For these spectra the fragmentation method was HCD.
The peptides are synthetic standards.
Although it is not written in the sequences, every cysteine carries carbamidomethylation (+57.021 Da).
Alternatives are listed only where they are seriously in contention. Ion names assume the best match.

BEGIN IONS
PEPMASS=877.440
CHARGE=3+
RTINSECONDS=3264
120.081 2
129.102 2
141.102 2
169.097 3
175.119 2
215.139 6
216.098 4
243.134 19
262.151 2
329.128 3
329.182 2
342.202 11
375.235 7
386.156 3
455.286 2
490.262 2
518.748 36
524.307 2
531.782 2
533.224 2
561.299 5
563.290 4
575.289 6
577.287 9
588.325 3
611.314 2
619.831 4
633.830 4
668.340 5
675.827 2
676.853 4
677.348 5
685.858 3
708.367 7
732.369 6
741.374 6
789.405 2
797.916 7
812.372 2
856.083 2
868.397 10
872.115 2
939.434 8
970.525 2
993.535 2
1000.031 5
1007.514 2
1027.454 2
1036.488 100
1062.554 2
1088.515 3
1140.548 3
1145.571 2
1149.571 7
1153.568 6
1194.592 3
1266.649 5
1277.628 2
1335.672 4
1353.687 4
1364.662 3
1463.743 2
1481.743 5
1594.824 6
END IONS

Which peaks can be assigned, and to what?
175.119 is y1 +R; 262.151 is y2 +S; 375.235 is y3 +L; 490.262 is y4 +D; 561.299 is y5 +A; 708.367 is y6 +F; 868.397 is y7 +C; 939.434 is y8 +A; 1036.488 is y9 +P; 518.748 is y9²⁺; 1149.571 is y10 +L; 575.289 is y10²⁺; 1277.628 is y11 +Q; 1364.662 is y12 +S; 1088.515 is y19²⁺; 1194.592 is y21²⁺ +VL; 243.134 is b2 +LE; 342.202 is b3 +V; 455.286 is b4 +L; 993.535 is b9; 1153.568 is b10 +C; 577.287 is b10²⁺; 1266.649 is b11 +L; 633.830 is b11²⁺; 1353.687 is b12 +S; 677.348 is b12²⁺; 1481.743 is b13 +Q; 741.374 is b13²⁺; 1594.824 is b14 +L; 797.916 is b14²⁺; 524.307 is b5-H2O; 1335.672 is b12-H2O; 668.340 is b12-H2O²⁺; 1463.743 is b13-H2O; 732.369 is b13-H2O²⁺; 789.405 is b14-NH3²⁺; 215.139 is a2; 141.102 is int PA-CO; 169.097 is int PA; 216.098 is int SQ; 329.128 is int PAC; 329.182 is int LSQ; 120.081 is F immonium

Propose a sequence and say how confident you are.
LEVLSLSHNCLSQLPACFADLSR
Confidence: confident
Other contenders: none close